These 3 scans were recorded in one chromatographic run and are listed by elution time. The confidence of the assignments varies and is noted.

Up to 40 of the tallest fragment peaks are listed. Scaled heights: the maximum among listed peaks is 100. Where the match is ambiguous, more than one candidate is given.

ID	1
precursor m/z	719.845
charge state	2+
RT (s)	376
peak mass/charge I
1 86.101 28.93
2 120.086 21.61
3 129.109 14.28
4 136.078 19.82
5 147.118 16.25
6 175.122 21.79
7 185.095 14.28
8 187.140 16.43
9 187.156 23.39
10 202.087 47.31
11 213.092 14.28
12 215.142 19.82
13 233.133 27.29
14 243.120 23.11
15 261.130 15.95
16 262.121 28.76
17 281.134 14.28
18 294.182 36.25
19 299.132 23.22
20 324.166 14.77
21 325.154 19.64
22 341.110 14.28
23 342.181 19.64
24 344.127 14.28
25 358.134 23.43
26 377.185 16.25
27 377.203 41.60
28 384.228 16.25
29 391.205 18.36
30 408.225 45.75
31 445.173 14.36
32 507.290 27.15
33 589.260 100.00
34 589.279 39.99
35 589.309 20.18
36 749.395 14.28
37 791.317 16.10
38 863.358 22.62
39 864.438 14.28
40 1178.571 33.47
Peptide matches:
#1 YPSNLDNQVNFK | very strong
Matched intensity: 38%; Cleavages seen: 7 of 11; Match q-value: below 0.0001; Measured neutral mass: 1437.675 Da
Fragment annotation:
147.118,y(1)
294.182,y(2)
408.225,y(3)
507.290,y(4)
749.395,y(6)
864.438,y(7)
1178.571,y(10)
261.130,b(2)
391.205,y(3)-NH3
243.120,b(2)-H2O
445.173,b(4)-NH3
233.133,a(2)
299.132,internal PSN
342.181,internal NQV
358.134,internal DNQ
136.078,Imm-Y

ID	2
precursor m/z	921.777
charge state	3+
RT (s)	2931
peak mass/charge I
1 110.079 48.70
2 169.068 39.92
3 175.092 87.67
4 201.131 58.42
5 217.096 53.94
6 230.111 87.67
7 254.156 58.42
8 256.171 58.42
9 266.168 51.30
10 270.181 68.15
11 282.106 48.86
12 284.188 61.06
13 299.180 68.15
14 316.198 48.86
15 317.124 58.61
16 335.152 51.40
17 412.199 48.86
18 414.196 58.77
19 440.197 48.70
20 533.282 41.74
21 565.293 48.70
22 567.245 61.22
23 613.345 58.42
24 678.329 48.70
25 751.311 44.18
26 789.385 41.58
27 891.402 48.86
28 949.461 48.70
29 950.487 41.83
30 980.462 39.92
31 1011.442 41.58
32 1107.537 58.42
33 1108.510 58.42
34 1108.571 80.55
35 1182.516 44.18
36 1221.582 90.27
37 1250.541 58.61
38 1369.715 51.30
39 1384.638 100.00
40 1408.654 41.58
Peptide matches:
#1 GQTQSLVVGVLGTDNDAQTHESLEHK | weak
Measured neutral mass: 2762.309 Da
Fragment annotation:
613.345,y(5)
980.462,y(8)
1108.510,y(9)
1408.654,y(12)

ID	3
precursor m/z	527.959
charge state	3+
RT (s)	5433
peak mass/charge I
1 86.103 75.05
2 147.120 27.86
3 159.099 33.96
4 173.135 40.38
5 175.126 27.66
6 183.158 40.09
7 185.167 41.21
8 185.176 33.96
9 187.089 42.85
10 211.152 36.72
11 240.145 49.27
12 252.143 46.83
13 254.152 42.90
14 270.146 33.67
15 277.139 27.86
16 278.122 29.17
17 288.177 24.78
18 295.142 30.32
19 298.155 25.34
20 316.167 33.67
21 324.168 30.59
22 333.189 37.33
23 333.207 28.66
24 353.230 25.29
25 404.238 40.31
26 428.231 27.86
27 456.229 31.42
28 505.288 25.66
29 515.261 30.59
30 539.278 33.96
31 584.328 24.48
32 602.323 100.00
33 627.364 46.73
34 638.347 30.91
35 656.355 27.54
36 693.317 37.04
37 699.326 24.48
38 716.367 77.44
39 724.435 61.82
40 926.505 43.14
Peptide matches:
#1 VLGTVGEPINPTAWK | strong
Matched intensity: 28%; Cleavages seen: 4 of 14; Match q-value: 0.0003; Measured neutral mass: 1580.855 Da
Fragment annotation:
333.189,y(2)
602.323,y(5)
716.367,y(6)
926.505,y(8)
656.355,b(7)
316.167,y(2)-NH3
638.347,b(7)-H2O
185.167,a(2)
270.146,internal PTA

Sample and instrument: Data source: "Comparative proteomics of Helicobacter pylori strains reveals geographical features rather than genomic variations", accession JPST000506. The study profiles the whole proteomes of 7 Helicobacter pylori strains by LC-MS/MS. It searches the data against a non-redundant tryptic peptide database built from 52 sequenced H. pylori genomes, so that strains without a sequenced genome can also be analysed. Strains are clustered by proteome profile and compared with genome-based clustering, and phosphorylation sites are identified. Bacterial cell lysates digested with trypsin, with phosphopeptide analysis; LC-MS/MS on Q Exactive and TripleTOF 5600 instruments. Sample details: organism: Helicobacter pylori. Enzymatic digestion was performed using trypsin.